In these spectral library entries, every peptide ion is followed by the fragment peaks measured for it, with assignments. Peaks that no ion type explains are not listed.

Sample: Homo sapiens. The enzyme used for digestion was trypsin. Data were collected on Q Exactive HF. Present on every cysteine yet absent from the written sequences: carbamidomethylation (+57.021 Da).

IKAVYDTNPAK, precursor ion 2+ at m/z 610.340
129.102|100.0 (y1-18)
130.087|5.1 (y1-17)
147.113|6.6 (y1)
200.140|4.0 (y2-18)
242.186|6.5 (b2)
313.224|5.0 (b3)
315.202|21.8 (y3)
429.245|4.7 (y4)
530.293|5.4 (y5)
808.379|5.2 (y7)
907.457|5.2 (y8)
978.492|25.2 (y9)
Assignment confidence: 0.99

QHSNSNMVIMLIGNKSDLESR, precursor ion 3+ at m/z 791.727
101.072|4.4 (a1)
104.054|19.8 (immonium M)
110.072|20.3 (immonium H)
202.083|5.4 (internal-SN)
245.130|5.3 (internal-IM)
248.115|22.4 (b2-18)
249.098|56.2 (b2-17)
262.151|44.2 (y2)
266.125|8.0 (b2)
336.129|14.6 (b3-17)
391.154|5.2 (b7-18^2)
391.644|4.8 (b7-17^2)
440.691|15.4 (b8-18^2)
441.184|7.1 (b8-17^2)
497.232|9.0 (b9-18^2)
504.279|27.7 (y4)
506.238|4.1 (b9^2)
559.792|7.0 (y10^2)
619.300|7.1 (y5)
650.259|4.7 (b6-18)
651.254|16.0 (b6-17)
681.856|8.5 (y12^2)
706.341|38.0 (y6)
781.300|18.1 (b7-18)
782.287|17.6 (b7-17)
785.717|16.9 (precursor-18^3)
799.316|9.1 (b7)
834.429|17.8 (y7)
880.369|19.0 (b8-18)
881.364|28.1 (b8-17)
948.464|21.2 (y8)
988.457|6.9 (y9-17)
993.451|15.0 (b9-18)
994.437|20.6 (b9-17)
1005.499|100.0 (y9)
1011.459|15.8 (b9)
1054.516|15.9 (y19^2)
1118.586|40.7 (y10)
1124.495|5.8 (b10-18)
1125.482|7.3 (b10-17)
1231.649|20.7 (y11)
1238.558|5.6 (b11-17)
1362.693|25.8 (y12)
1475.765|9.8 (y13)
Assignment confidence: 0.99